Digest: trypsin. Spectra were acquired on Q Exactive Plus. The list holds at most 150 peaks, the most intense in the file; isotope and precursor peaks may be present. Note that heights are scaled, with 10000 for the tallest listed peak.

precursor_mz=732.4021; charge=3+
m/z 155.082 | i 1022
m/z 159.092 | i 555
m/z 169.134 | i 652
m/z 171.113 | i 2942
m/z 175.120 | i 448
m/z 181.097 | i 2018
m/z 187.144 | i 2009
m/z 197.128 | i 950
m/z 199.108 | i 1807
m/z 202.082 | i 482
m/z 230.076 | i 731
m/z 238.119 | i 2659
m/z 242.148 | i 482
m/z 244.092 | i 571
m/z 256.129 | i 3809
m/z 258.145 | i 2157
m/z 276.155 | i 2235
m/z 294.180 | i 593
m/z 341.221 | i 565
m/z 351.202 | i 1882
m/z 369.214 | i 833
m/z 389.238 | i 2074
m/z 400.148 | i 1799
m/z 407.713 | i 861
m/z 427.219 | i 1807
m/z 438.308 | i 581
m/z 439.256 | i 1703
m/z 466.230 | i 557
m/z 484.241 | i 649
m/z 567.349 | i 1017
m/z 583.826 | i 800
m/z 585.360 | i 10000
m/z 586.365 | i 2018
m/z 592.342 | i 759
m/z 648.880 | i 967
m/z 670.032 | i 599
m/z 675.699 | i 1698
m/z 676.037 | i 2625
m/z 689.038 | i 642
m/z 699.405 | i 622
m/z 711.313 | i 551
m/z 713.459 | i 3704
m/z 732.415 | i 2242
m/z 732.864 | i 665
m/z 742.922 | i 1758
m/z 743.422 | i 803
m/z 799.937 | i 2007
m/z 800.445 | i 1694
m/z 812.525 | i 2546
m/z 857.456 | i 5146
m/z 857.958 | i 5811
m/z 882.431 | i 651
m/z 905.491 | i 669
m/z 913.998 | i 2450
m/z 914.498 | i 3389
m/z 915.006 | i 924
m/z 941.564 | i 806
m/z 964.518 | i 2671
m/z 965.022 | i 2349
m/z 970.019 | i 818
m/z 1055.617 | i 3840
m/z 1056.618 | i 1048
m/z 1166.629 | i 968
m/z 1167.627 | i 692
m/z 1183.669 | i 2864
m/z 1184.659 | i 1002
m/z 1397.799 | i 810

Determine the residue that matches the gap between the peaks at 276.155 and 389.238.
Here the gap is 113.083, a match for leucine or isoleucine (L/I) with its residue mass of 113.084.

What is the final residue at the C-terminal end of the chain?
That is lysine (K).

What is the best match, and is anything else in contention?
IGPTLDNSTLQNEVKPVLEK
Match confidence: 0.99

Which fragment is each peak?
276.155  y2
389.238  y3
585.360  y5
713.459  y6
812.525  y7
941.564  y8
1055.617  y9
1183.669  y10
592.342  y10^2
648.880  y11^2
1397.799  y12
699.405  y12^2
742.922  y13^2
799.937  y14^2
857.456  y15^2
913.998  y16^2
964.518  y17^2
675.699  y18^3
171.113  b2
369.214  b4
258.145  y2-H2O
567.349  y5-H2O
583.826  y10-NH3^2
905.491  y16-NH3^2
351.202  b4-H2O
341.221  a4
155.082  internal GP
169.134  internal PV-CO
181.097  internal PT-H2O
197.128  internal PV
199.108  internal PT
202.082  internal NS
230.076  internal DN
238.119  internal GPT-H2O
242.148  internal LQ
244.092  internal NE
256.129  internal GPT
427.219  internal PTLD
438.308  internal KPVL
439.256  internal PVLE
586.365  y5+i
676.037  y18^3+i
743.422  y13^2+i
800.445  y14^2+i
857.958  y15^2+i
914.498  y16^2+i
915.006  y16^2+2i
965.022  y17^2+i
1056.618  y9+i